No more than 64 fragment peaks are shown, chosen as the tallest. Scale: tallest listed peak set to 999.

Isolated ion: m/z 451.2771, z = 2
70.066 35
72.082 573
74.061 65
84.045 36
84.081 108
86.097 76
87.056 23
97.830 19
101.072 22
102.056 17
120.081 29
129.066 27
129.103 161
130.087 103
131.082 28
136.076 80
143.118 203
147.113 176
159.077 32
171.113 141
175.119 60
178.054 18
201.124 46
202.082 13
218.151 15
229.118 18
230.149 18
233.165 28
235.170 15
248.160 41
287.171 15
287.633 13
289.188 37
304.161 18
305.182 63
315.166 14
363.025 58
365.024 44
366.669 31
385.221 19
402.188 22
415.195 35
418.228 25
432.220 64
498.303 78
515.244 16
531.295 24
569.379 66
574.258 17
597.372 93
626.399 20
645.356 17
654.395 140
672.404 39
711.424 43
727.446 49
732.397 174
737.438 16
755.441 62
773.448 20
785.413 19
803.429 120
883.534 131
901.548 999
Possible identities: {"RVELVGTK": "favoured"}
Matched peaks: 901.548 (p), 72.082 (imm V), 147.113 (y1), 129.103 (y1-H2O), 654.395 (b6), 84.081 (imm K-NH3), 130.087 (y1-NH3), 597.372 (b5), 498.303 (b4), 86.097 (imm L/I), 569.379 (a5), 74.061 (imm T), 305.182 (y3), 755.441 (b7), 727.446 (a7), 248.160 (y2), 84.045 (imm E-H2O), 626.399 (a6), 385.221 (b3), 230.149 (y2-H2O), 102.056 (imm E), 737.438 (b7-H2O), 287.171 (y3-H2O)

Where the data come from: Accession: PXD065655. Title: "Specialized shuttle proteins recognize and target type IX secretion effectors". Sample source (organism): Flavobacterium johnsoniae. Sample details: strain: CJ1827 (streptomycin-resistant derivative of ATCC 17061); material: cell lysate; medium: Casitone Yeast Extract (CYE); extract: anti-GFP co-immunoprecipitation after DSSO cross-linking. Enzymatic digestion was performed using trypsin. Spectrometer: Q Exactive Plus. Charge deconvolution was applied to those fragments whose charge was readable.